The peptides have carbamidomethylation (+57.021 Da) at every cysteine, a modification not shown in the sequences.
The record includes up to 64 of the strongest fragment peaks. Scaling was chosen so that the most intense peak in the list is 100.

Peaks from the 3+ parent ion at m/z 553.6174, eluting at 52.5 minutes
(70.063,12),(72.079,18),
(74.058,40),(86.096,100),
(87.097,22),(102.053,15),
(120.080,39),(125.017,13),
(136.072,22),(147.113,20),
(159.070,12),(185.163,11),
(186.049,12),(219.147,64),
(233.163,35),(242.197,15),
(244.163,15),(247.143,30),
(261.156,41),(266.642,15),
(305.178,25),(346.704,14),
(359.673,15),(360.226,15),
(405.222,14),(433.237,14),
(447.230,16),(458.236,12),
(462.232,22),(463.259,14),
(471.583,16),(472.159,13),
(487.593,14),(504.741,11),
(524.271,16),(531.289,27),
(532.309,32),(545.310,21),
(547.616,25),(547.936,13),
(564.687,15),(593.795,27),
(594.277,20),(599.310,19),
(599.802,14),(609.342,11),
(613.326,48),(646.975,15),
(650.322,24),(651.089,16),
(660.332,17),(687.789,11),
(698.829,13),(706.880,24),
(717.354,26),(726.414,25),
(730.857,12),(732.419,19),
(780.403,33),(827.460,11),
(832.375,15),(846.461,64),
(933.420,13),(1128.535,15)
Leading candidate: RIDVELTDGELENR (prob. 90%)
Modified residues: none | Mass error: +2.0 ppm | Explained intensity: 28% | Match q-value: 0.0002 | Precursor neutral mass: 1657.830 Da | Stretches of unproven order: R1-E5, L11-R14
What each peak is: 531.29 is y4 | 660.33 is y5 | 717.35 is y6 | 832.38 is y7 | 933.42 is y8 | 613.33 is b5 | 726.41 is b6 | 827.46 is b7 | 1128.54 is b10 | 405.22 is b7-H2O++ | 242.20 is a2 | 547.62 is parent-H2O+++ | 547.94 is parent-NH3+++ | 72.08 is imm V | 86.10 is imm L/I | 102.05 is imm E

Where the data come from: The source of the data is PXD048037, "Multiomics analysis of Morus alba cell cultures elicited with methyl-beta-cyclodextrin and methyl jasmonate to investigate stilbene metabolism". This sample is of Morus alba origin. Protein cleavage by trypsin. Acquired on 6550 iFunnel Q-TOF LC/MS with CID.